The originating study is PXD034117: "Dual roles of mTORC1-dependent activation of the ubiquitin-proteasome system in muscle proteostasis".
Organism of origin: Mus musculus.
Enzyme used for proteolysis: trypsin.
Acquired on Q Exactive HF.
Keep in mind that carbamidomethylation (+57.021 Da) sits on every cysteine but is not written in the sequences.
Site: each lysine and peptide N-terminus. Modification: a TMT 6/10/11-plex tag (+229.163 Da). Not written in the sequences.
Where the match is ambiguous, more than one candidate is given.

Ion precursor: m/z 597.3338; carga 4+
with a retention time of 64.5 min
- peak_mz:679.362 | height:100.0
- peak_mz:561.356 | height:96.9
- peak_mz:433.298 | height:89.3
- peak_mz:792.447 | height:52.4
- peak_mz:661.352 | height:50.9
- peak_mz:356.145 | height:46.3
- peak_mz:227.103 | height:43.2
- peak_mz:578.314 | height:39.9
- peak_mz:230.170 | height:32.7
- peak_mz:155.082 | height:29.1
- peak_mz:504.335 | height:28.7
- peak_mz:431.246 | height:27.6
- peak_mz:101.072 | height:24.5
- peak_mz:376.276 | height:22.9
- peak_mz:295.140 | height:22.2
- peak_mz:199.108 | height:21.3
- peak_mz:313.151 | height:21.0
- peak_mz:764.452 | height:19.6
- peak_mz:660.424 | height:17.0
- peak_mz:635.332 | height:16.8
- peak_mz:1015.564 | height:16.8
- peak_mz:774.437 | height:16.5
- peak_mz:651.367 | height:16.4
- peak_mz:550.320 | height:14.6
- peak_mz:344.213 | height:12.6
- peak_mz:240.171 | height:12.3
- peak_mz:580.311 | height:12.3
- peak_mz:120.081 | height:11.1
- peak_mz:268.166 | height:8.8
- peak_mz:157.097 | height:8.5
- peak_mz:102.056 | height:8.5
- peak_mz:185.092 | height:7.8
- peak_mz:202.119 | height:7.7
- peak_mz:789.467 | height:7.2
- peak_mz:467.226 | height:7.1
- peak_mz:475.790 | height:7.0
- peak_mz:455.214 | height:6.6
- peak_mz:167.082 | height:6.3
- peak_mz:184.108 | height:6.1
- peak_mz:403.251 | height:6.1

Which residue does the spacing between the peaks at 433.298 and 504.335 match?
The peaks are 71.037 apart, matching alanine (A) with residue mass 71.037.

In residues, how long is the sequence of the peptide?
Residue count: 19.

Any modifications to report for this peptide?
Nope.

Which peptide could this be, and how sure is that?
NSFTIPSQPGIPEEVGAGK (99%)

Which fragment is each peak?
Q immonium at 101.072; E immonium at 102.056; F immonium at 120.081; internal-PG at 155.082; internal-VG at 157.097; internal-PS-H2O at 167.082; internal-PS at 185.092; internal-PE-CO at 199.108; internal-PE at 227.103; whole tag at 230.170; internal-PGI at 268.166; internal-PSQ-H2O at 295.140; internal-PSQ at 313.151; b1 at 344.213; internal-PEE at 356.145; y1 at 376.276; a2 at 403.251; b2 at 431.246; y2 at 433.298; internal-PEEV at 455.214; internal-PSQPG at 467.226; y3 at 504.335; a3 at 550.320; y4 at 561.356; b3 at 578.314; internal-PSQPGI at 580.311; a4 at 651.367; y5 at 660.424; b4-H2O at 661.352; b4 at 679.362; a5 at 764.452; b5-H2O at 774.437; y6 at 789.467; b5 at 792.447; y8 at 1015.564

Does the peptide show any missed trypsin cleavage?
Missed sites: 0.

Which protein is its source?
Titin (Ttn, A2ASS6), residues 31024 to 31042.